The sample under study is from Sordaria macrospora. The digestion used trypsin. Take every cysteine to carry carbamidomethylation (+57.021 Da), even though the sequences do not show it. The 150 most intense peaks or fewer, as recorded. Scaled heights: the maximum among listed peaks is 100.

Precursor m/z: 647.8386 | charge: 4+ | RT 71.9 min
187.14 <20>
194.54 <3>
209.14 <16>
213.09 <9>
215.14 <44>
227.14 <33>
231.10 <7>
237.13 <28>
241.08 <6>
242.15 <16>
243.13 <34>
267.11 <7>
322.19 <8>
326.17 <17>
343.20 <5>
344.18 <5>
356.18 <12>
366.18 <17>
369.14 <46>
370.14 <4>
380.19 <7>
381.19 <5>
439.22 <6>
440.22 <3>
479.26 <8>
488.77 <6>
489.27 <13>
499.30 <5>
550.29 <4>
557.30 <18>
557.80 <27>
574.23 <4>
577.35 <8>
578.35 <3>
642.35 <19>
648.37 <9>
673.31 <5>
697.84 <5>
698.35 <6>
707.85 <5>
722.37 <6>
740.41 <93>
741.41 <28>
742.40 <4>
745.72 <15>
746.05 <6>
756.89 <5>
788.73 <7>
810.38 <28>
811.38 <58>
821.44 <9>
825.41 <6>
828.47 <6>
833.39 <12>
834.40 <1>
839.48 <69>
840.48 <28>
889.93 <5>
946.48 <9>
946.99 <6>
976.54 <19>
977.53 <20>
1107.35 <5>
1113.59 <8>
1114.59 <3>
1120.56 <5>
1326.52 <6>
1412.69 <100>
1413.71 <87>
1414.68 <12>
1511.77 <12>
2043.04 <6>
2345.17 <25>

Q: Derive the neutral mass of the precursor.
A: First m/z − 1.00728, then × 4: 2587.325 Da.

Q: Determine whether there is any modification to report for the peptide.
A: Yes, namely acetylation on the N-terminus.

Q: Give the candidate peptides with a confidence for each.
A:
#1 (ac)-ALETLQIEHVPSDHHVYAALFR: high

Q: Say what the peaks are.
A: 209.14 internal-HV-28 | 213.09 internal-ET-18 | 215.14 internal-TL | 227.14 b2 | 231.10 internal-ET | 237.13 internal-HV | 242.15 internal-LQ | 243.13 internal-LE | 267.11 internal-EH | 322.19 y2 | 326.17 internal-LET-18 | 343.20 internal-TLQ | 344.18 internal-LET | 356.18 b3 | 366.18 internal-EHV | 380.19 internal-IEH | 439.22 y11^3+ | 479.26 internal-IEHV | 488.77 y8^2+ | 489.27 y4-17 | 550.29 y14^3+ | 557.30 y9^2+ | 574.23 internal-PSDHH | 577.35 y5 | 578.35 y5 isotope | 673.31 internal-PSDHHV | 697.84 y12-18^2+ | 698.35 y12-17^2+ | 740.41 y6 | 741.41 y6 isotope | 839.48 y7 | 840.48 y7 isotope | 976.54 y8 | 1113.59 y9 | 1114.59 y9 isotope | 1412.69 y12 | 1413.71 y12 isotope | 1511.77 y13 | 2345.17 y20-17

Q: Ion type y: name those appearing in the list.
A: y2, y5, y6, y7, y8, y9, y11, y12, y13 and y14.

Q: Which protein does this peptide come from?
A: EKC/KEOPS complex subunit CGI121 (SMACR_00513, A0A8S8ZX17), residues 2 to 23.